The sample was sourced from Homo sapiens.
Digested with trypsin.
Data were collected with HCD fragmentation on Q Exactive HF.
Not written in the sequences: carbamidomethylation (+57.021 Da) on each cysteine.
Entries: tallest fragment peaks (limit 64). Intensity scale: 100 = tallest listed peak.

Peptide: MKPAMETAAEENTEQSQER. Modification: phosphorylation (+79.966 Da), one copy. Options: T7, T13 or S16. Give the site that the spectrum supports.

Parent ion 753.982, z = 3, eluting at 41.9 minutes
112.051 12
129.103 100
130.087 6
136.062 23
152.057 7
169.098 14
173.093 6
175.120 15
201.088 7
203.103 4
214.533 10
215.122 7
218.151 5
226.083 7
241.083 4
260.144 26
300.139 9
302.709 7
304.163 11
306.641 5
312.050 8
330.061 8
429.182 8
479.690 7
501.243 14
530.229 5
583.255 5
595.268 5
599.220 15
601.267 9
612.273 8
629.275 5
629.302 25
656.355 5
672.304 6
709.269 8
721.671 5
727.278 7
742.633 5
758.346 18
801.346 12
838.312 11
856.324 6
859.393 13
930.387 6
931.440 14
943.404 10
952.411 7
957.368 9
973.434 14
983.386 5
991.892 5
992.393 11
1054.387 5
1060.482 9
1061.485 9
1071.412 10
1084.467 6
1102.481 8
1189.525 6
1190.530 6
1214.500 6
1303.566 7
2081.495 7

Looking at y4 at 599.220 and y6 at 856.324, the match is with S16, not with T13. Putting the modification on S16 matches y4 at 599.220, b9 at 931.440 and y8 at 1071.412; putting it on T7 does not. With the modification at S16, the peptide reads MKPAMETAAEENTEQS[+79.9663]QER.

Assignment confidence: 98%
Ions assigned: b2 = 260.144; y5-H3PO4 = 629.302; y6-H3PO4 = 758.346; y1 = 175.120; y4 = 599.220; PA internal = 169.098; b9 = 931.440; y4-H3PO4 = 501.243; y8-H3PO4 = 973.434; y7-H3PO4 = 859.393; y17-NH3^2 = 992.393; y6-H2O = 838.312; y2 = 304.163; y8 = 1071.412; b10 M+1 = 1061.485; PAM internal = 300.139; y7 = 957.368; b10 = 1060.482; PAMETA internal = 601.267; PAME internal = 429.182; y9-H3PO4 = 1102.481; y5-H2O = 709.269; b12 = 1303.566; y5 = 727.278; AE internal = 201.088; TA internal = 173.093; b11 M+1 = 1190.530; b11 = 1189.525; y6 = 856.324; PAMET internal = 530.229; y17-H2O^2 = 991.892; y8-NH3 = 1054.387; b11^2 = 595.268